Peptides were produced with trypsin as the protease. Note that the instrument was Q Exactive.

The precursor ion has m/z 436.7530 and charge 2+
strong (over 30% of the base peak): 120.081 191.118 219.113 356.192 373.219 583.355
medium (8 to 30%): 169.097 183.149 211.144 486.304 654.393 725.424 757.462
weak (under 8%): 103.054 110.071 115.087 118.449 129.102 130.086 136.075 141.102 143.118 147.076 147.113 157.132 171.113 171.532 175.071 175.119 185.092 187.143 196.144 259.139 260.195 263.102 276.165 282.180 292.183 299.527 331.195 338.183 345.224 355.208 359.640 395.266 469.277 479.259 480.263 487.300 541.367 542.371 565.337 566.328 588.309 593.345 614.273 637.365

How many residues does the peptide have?
7 residues in total.

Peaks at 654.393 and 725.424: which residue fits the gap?
The match is alanine (A): gap 71.031, residue mass 71.037.

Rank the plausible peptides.
FAHKELK - 85%

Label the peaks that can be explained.
imm. H at 110.071, imm. F at 120.081, y1-H2O at 129.102, y1-NH3 at 130.086, y1 at 147.113, a2 at 191.118, b2 at 219.113, y2 at 260.195, y5-NH3 at 637.365, y5 at 654.393, y6 at 725.424

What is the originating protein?
Heat shock protein 60 (hsp60, Q1K566), residues 24 to 30.

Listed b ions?
b2.